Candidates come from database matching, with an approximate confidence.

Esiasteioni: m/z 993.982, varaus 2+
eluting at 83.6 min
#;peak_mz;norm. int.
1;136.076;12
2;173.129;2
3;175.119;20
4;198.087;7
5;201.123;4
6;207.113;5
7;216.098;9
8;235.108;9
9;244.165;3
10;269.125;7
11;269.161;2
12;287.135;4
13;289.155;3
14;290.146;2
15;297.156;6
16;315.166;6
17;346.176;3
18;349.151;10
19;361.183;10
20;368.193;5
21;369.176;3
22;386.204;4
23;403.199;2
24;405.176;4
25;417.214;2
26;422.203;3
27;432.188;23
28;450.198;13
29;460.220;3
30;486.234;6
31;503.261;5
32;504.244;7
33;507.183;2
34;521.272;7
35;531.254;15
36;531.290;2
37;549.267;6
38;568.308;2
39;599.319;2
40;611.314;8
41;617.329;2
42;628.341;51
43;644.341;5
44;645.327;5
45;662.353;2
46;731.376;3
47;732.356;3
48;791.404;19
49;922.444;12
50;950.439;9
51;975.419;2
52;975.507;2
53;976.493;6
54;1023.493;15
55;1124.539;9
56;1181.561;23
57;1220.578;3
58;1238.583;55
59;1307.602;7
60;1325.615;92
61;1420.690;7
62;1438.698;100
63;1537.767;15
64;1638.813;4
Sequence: YANTVLSGGTTMYPGIADR
Confidence in the match: tentative
Other contenders: YANTVLSGGTTMYPGLADR (tentative)
Precursor neutral mass: 1985.949 Da
Marked peaks (top candidate): 136.076 imm(Y), 173.129 int TV-CO, 175.119 y(1), 198.087 int NT-H2O, 201.123 int TV, 207.113 a(2), 216.098 int NT, 235.108 b(2), 269.125 int ANT-H2O, 287.135 int ANT, 290.146 y(2), 297.156 int NTV-H2O, 315.166 int NTV, 349.151 b(3), 361.183 y(3), 386.204 int ANTV, 422.203 a(4), 432.188 b(4)-H2O, 450.198 b(4), 521.272 a(5), 531.254 b(5)-H2O, 531.290 y(5), 549.267 b(5), 611.314 y(6)-NH3, 628.341 y(6), 644.341 b(6)-H2O, 645.327 b(6)-NH3, 662.353 b(6), 731.376 b(7)-H2O, 732.356 b(7)-NH3, 791.404 y(7), 922.444 y(8), 1023.493 y(9), 1124.539 y(10), 1181.561 y(11), 1220.578 y(12)-H2O, 1238.583 y(12), 1307.602 y(13)-H2O, 1325.615 y(13), 1420.690 y(14)-H2O, 1438.698 y(14), 1537.767 y(15), 1638.813 y(16)

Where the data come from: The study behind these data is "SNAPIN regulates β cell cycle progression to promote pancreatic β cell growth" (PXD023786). The origin of the sample is Mus musculus. Anti-Flag immunoprecipitation eluates from Min6 cells were reduced with DTT, alkylated with iodoacetamide, digested with trypsin on 10 kDa filters (FASP), desalted on StageTips, and analysed by shotgun LC-MS/MS on an Orbitrap Fusion Lumos. Experimental condition: strain: Min6; material: pancreatic beta cell line cells; treatment: anti-Flag pull-down; extract: Flag immunoprecipitation eluate. Peptides were produced with trypsin as the protease. Spectra were recorded on Orbitrap Fusion Lumos using HCD fragmentation.